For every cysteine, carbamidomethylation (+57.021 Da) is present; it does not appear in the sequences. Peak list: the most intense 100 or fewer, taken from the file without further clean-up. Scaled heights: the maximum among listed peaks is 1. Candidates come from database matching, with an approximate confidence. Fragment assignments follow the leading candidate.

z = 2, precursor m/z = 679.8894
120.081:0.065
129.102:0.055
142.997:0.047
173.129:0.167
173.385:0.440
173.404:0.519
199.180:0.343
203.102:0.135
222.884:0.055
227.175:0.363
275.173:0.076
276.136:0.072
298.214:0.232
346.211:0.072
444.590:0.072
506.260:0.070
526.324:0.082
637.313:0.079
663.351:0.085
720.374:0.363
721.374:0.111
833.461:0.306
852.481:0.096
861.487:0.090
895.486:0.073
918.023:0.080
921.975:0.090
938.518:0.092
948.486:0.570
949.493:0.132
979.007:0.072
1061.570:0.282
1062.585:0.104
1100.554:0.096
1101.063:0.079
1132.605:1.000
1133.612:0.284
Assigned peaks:
y1-H2O 129.102
a2 199.180
b2 227.175
y3 275.173
b3 298.214
y4 346.211
b5 526.324
y7 663.351
y8 720.374
y8 M+1 721.374
y9 833.461
y10 948.486
y10 M+1 949.493
y11 1061.570
y12 1132.605
y12 M+1 1133.612
Candidates:
  LIALDLGSMVAGAK [0.99]
Chemical formula: C60H107N15O18S | Calculated monoisotopic mass: 1357.7639 Da | Share of listed intensity explained: 63% | Bonds covered: 8 of 13 | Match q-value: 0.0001 | From protein: Chaperone protein ClpB (clpB, A0A0D8FVV8) | Position in protein: 225-238 | Taxon: Ferrimicrobium acidiphilum | Precursor neutral mass: 1357.764 Da

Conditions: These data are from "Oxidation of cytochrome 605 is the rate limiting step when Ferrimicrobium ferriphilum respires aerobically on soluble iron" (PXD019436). The sample was taken from Ferrimicrobium acidiphilum DSM 19497. Sample details: run type: fraction series; strain: DSM 19497; material: cells; fraction: basic reverse phase fraction 05. Digestion of the proteins employed trypsin. Run on Orbitrap Fusion, fragmented with HCD.